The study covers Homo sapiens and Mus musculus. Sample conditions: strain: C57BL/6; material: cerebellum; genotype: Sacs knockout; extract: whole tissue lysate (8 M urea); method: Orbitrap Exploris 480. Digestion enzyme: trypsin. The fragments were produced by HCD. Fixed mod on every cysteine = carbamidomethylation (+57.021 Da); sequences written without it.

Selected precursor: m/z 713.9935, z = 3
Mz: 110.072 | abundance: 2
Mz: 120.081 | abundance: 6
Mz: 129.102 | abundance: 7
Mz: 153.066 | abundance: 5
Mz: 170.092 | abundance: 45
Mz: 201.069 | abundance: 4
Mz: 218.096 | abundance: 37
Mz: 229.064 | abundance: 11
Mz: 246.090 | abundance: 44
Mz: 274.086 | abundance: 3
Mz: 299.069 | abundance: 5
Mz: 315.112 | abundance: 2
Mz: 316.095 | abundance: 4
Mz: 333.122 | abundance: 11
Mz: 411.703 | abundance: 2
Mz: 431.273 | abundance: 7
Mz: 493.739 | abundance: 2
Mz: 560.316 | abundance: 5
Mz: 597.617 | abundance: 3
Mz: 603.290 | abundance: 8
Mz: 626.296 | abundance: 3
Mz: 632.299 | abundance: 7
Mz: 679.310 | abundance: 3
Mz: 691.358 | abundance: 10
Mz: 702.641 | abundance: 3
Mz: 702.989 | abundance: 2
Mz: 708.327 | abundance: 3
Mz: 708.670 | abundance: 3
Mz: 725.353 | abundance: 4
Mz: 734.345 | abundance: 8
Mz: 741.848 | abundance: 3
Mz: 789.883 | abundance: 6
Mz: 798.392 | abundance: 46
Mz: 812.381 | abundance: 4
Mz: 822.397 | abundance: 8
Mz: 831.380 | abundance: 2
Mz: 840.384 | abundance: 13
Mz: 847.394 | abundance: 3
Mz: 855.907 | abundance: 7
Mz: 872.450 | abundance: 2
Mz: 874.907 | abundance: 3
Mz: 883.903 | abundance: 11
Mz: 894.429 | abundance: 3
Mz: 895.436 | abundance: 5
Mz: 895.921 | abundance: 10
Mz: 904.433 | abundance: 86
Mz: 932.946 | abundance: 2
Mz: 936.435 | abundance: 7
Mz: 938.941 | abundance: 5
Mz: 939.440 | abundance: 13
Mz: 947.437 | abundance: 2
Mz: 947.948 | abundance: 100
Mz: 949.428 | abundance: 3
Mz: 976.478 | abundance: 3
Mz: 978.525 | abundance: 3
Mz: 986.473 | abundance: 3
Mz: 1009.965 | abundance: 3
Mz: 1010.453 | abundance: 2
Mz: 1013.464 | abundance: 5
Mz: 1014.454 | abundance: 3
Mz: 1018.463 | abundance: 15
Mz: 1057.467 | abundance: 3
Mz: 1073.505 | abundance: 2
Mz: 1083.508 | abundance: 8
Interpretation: NMSPDLRQDFNMMEQRK (99%)
Elemental formula: C87H142N28O29S3; Theoretical neutral mass: 2138.9660 Da; Explained intensity: 74%; Bonds covered: 12 of 16; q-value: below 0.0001; Order taken from the database: R7-D9, Q15-K17
Explained peaks:
120.081,imm(F)
129.102,y1-18
218.096,a2
229.064,b2-17
246.090,b2
315.112,b3-18
316.095,b3-17
333.122,b3
411.703,y6^2
431.273,y3
560.316,y4
603.290,y14^3
632.299,y15^3
691.358,y5
708.327,parent-17^3
725.353,internal PDLRQD
741.848,y11^2
789.883,y12-17^2
798.392,y12^2
822.397,y6
847.394,y13-17^2
855.907,y13^2
895.436,y14-18^2
895.921,y14-17^2
904.433,y14^2
936.435,y7
938.941,y15-18^2
939.440,y15-17^2
947.948,y15^2
1013.464,y16^2
1057.467,b9
1083.508,y8